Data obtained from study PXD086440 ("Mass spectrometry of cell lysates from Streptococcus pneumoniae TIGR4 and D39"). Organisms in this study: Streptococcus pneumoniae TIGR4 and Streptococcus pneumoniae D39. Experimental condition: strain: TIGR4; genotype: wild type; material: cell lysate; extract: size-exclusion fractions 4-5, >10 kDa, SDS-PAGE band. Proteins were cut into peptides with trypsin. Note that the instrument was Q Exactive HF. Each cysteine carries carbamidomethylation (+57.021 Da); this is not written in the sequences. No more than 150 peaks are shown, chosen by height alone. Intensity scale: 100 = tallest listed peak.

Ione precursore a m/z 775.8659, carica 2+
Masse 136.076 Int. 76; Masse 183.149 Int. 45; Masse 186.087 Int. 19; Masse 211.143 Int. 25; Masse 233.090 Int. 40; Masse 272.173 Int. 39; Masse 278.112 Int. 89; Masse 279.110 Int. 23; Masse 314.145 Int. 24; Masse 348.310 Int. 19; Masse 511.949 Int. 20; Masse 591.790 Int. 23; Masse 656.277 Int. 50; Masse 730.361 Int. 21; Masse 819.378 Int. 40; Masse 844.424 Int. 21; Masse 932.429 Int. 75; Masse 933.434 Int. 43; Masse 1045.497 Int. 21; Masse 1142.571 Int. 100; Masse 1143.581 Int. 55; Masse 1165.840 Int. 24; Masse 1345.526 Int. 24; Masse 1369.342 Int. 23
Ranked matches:
#1 YNMPILYSCHPR, 0.90
Calculated mass: 1549.7170 Da | Mass error: +0.2 ppm | Matched intensity: 58% | Backbone bonds with an ion: 4 of 11 | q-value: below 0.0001 | Protein match: UDP-N-acetylglucosamine 2-epimerase (cps4L, A0A0H2UNJ4) | Position in protein: 244-255 | Species: Streptococcus pneumoniae | Precursor neutral mass: 1549.717 Da | Residues whose order the peaks leave open: Y1-N2, P4-I5, L6-H10, P11-R12
Fragment matches:
- y(9), 1142.57
- b(2), 278.11
- imm. Y, 136.08
- y(7), 932.43
- y(9) iso1, 1143.58
- internal PI-CO, 183.15
- y(7) iso1, 933.43
- y(2), 272.17
- internal PI, 211.14